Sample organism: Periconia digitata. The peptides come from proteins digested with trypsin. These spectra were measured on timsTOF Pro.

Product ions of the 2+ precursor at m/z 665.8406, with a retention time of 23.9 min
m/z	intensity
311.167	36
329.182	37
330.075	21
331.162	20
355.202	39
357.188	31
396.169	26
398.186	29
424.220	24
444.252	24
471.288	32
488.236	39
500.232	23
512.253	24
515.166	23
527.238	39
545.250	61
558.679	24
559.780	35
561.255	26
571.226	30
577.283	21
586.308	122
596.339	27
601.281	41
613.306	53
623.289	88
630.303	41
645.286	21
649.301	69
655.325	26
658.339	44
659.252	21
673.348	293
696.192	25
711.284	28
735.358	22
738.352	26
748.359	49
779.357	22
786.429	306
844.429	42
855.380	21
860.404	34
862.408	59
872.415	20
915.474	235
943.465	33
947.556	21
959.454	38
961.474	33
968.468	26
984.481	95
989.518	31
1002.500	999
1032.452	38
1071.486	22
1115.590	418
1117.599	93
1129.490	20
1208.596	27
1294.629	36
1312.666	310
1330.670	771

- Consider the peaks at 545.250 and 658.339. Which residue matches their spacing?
  The gap is 113.089, which matches leucine or isoleucine (L/I), residue mass 113.084.

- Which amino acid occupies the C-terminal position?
  Lysine, symbol K.

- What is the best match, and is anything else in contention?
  {"NTLSELSDVQPK": 0.99}

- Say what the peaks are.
  b3-H2O 311.167; b3 329.182; y3-NH3 355.202; y4 471.288; b5-H2O 527.238; b5 545.250; y5 586.308; y6-H2O 655.325; b6 658.339; y6 673.348; y7 786.429; b8 860.404; y8 915.474; b9 959.454; y9-H2O 984.481; y9 1002.500; y10 1115.590; precursor 1330.670

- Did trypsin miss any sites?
  Zero.

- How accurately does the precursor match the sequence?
  Calc. m/z 665.8461, error -8.2 ppm.